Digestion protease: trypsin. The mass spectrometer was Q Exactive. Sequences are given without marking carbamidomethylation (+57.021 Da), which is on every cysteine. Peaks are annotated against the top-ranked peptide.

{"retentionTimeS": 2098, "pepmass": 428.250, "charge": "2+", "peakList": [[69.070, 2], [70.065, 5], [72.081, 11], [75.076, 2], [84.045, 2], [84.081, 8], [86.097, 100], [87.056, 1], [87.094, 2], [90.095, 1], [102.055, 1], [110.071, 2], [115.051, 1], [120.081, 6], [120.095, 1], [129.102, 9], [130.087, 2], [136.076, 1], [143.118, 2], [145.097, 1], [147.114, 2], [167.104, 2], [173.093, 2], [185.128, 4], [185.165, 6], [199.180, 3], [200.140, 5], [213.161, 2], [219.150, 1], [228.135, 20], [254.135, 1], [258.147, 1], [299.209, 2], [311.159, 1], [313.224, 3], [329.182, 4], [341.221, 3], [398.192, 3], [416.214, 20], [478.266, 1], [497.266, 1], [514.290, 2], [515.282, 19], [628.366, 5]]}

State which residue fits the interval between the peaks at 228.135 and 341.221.
The two peaks differ by 113.086; this matches leucine or isoleucine (L/I), residue mass 113.084.

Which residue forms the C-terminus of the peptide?
Arginine (R).

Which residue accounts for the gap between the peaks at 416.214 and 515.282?
The residue matching the gap of 99.068 is valine (V), residue mass 99.068.

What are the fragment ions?
  72.08 imm. V
  86.10 imm. L/I
  87.06 a2
  115.05 b2
  185.13 y1
  185.17 internal IV-CO
  200.14 a3
  213.16 internal IV
  228.14 b3
  258.15 y5(2+)
  313.22 a4
  329.18 y3
  341.22 b4
  416.21 y4
  515.28 y5
  628.37 y6

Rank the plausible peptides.
GGIIVSGSR[Label:13C(6)15N(4)] [0.99]

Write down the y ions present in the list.
y1, y3, y4, y5 and y6.